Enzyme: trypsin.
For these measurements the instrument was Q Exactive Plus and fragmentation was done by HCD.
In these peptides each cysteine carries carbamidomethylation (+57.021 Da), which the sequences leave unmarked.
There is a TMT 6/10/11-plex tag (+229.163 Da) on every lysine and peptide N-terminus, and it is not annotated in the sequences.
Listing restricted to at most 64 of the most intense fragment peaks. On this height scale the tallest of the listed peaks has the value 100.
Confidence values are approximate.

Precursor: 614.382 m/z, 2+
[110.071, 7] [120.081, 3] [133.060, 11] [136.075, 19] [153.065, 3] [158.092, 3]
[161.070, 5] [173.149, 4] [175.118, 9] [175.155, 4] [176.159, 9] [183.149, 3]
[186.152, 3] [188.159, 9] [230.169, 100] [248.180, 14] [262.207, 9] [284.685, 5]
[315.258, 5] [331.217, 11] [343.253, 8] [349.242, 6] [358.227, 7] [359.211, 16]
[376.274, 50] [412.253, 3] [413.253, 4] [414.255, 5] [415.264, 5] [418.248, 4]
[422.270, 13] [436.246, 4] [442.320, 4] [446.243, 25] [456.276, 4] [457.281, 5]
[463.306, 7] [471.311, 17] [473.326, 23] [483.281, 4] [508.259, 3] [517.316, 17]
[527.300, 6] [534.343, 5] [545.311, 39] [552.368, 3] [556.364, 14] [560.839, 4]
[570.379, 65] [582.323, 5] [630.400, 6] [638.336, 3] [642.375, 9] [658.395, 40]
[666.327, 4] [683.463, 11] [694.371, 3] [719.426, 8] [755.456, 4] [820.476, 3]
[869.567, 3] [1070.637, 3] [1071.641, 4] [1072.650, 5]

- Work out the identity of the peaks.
  376.274 y1, 473.326 y2, 570.379 y3, 683.463 y4, 869.567 y6, 359.211 b1, 446.243 b2, 545.311 b3, 658.395 b4, 552.368 y3-H2O, 527.300 b3-H2O, 331.217 a1, 418.248 a2, 517.316 a3, 630.400 a4, 230.169 intact tag

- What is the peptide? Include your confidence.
  1. ESVLPPK (probable, 90%)

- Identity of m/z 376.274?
  It is y1 at m/z 376.274: the last residue (K), charge 1+.

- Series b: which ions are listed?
  b1, b2, b3 and b4.